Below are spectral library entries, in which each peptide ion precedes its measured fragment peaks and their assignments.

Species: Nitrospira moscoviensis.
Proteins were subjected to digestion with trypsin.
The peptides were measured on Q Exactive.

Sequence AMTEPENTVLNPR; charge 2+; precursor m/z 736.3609
102.055	120	imm. E
104.053	114	imm. M
121.711	102	?
127.086	299	?
129.102	513	?
136.075	189	?
147.112	141	?
155.116	111	?
175.090	446	a2
175.118	185	y1
185.091	111	?
186.123	105	?
197.128	100	?
199.107	183	internal EP-CO
203.084	446	b2
203.101	108	internal TE-CO
209.049	99	?
213.086	184	internal TE-H2O
215.083	105	?
218.149	220	?
218.382	92	?
227.102	220	internal EP
231.097	159	internal TE
244.164	223	?
272.170	353	y2
286.121	235	b3-H2O
298.193	92	?
317.648	102	?
386.211	164	y3
419.913	92	?
458.298	105	?
470.365	125	?
499.293	214	y4
520.274	288	y9(2+)
699.407	112	y6
789.428	224	?
813.453	202	y7
814.442	221	?
945.497	170	?
1039.545	999	y9
1060.544	165	?
1168.589	143	y10
1269.612	208	?
1270.638	125	?
Match confidence: secure

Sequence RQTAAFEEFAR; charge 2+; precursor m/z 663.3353
92.902	67	?
96.949	59	?
101.072	87	imm. Q
102.056	272	imm. E
110.072	250	?
112.088	201	imm. R-NH3
113.666	48	?
115.087	149	?
116.718	48	?
120.081	740	imm. F
129.103	693	?
130.086	141	?
136.076	233	?
140.072	88	?
140.082	126	?
143.118	97	?
147.092	100	?
147.113	144	?
153.574	57	?
157.109	504	y1-H2O
157.135	80	?
158.093	199	y1-NH3
175.119	999	y1
185.165	137	?
186.125	57	?
191.118	94	internal AF-CO
209.037	82	?
215.139	66	?
219.114	94	internal AF
226.118	115	?
227.277	48	?
228.133	72	?
229.130	180	y2-NH3
240.146	78	?
268.141	103	b2-NH3
327.168	58	?
386.212	60	b3
393.225	363	y3
410.176	70	?
522.268	146	y4
528.285	77	b5
641.317	74	?
641.821	80	?
654.820	330	precursor-NH3(2+)
655.815	64	?
675.365	84	b6
752.886	60	?
776.392	57	?
777.399	62	?
787.376	52	b7-NH3
804.411	240	b7
804.534	59	?
805.401	75	?
905.433	66	?
916.404	78	b8-NH3
933.443	310	b8
935.459	99	?
940.443	97	y8
1041.487	86	y9
1042.488	104	y9 isotope
1080.493	115	b9
1123.538	151	?
1151.540	116	b10
1169.548	178	y10
Match confidence: secure

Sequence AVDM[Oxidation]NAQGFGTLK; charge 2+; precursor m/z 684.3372
101.072	65	imm. Q
104.054	50	imm. M
110.072	94	?
120.081	259	imm. F
129.103	514	y1-H2O
130.087	135	y1-NH3
136.076	161	?
141.066	54	?
143.118	999	a2
147.113	368	y1
158.093	57	internal NA-CO
167.056	109	?
171.077	81	?
171.113	296	b2
175.119	154	?
181.062	47	?
182.045	267	?
185.092	51	?
186.088	85	internal NA
198.088	59	?
199.072	82	?
216.098	58	?
221.085	69	?
225.044	184	?
225.124	59	?
233.166	68	?
239.095	159	?
242.186	52	y2-H2O
244.167	74	?
246.044	96	?
260.197	163	y2
262.086	72	internal M[Oxidation]N
263.070	250	internal DM[Oxidation]
285.010	109	?
286.140	268	b3
299.063	114	?
301.115	110	?
342.166	67	?
345.214	67	?
355.070	265	?
359.029	675	?
361.247	69	y3
377.112	120	internal DM[Oxidation]N
418.267	258	y4
418.994	49	?
429.090	184	?
433.179	47	b4
448.151	90	internal DM[Oxidation]NA
458.249	53	?
565.333	81	y5
604.338	64	?
622.357	449	y6
732.390	95	?
733.389	249	y7-NH3
750.418	140	y7
821.453	206	y8
822.446	80	?
831.437	65	?
918.470	116	y9-NH3
935.498	195	y9
936.488	78	?
1018.511	66	?
1116.528	47	?
1133.540	114	?
Match confidence: secure

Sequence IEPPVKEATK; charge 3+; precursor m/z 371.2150
84.045	114	imm. E-H2O
84.081	236	imm. K-NH3
85.011	75	?
86.097	994	imm. L/I
91.058	138	?
92.017	157	?
101.060	26	?
102.055	96	imm. E
104.017	43	?
104.053	28	?
111.044	38	?
115.021	226	?
120.080	47	?
129.054	98	?
129.065	79	?
129.102	411	y1-H2O
130.086	129	y1-NH3
136.075	25	?
141.065	37	?
142.032	52	?
143.016	88	?
147.064	45	?
147.112	138	y1
157.096	29	?
160.042	999	?
169.133	103	?
170.117	26	?
175.118	26	?
176.019	54	?
181.096	58	?
194.029	59	?
197.127	308	?
199.107	34	?
209.092	43	?
212.040	332	?
215.138	420	a2
225.122	39	b2-H2O
243.132	99	b2
248.160	31	y2
268.977	25	?
285.008	210	?
290.507	28	y8(3+)
296.159	40	?
313.173	61	?
313.668	39	?
319.195	40	y3
322.178	516	b3-H2O
353.063	38	?
355.067	147	?
386.730	131	y7(2+)
400.224	25	?
430.228	30	y4-H2O
435.256	125	y8(2+)
448.237	38	y4
454.263	27	internal PVKE
497.244	89	?
515.256	97	?
525.300	29	internal PVKEA
546.296	51	?
576.332	66	y5
626.336	43	?
643.348	347	?
675.402	51	y6
772.451	159	y7
Match confidence: secure

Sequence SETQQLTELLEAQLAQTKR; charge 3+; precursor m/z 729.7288
154.050	228	?
171.077	205	?
175.119	449	y1
189.087	834	a2
195.077	153	?
197.129	209	internal LT-H2O
199.181	91	internal LL-CO
200.104	88	internal AQ
212.104	171	internal TQ-H2O
213.088	178	internal ET-H2O
214.155	136	internal QL-CO
215.139	176	internal LT
217.082	999	b2
227.176	102	internal LL
230.114	525	internal TQ
231.098	339	internal ET
239.115	124	?
240.098	145	?
242.150	146	internal QL
243.134	238	internal EL
257.125	169	internal QQ
300.120	168	b3-H2O
302.099	86	?
303.215	103	y2
317.146	125	?
318.129	150	b3
325.188	95	?
326.171	240	internal LTE-H2O
341.146	116	?
344.182	380	internal LTE
358.173	247	internal TQQ
404.262	210	y3
428.177	111	b4-H2O
436.220	132	?
437.206	117	?
454.230	134	?
455.215	118	?
457.267	138	internal LTEL
458.272	142	y8(2+)
522.794	89	y9(2+)
532.322	252	y4
568.301	139	?
579.337	151	y10(2+)
586.322	87	?
603.359	751	y5
635.880	134	y11(2+)
716.445	554	y6
750.925	183	y13(2+)
807.477	103	?
827.471	111	y7-NH3
844.502	499	y7
862.986	111	y15-NH3(2+)
871.496	83	y15(2+)
898.503	115	?
915.539	828	y8
917.561	89	?
927.022	86	?
1027.560	140	y9-NH3
1044.581	938	y9
1131.552	100	?
1157.666	542	y10
1270.754	211	y11
1399.791	130	y12
1500.841	209	y13
Match confidence: secure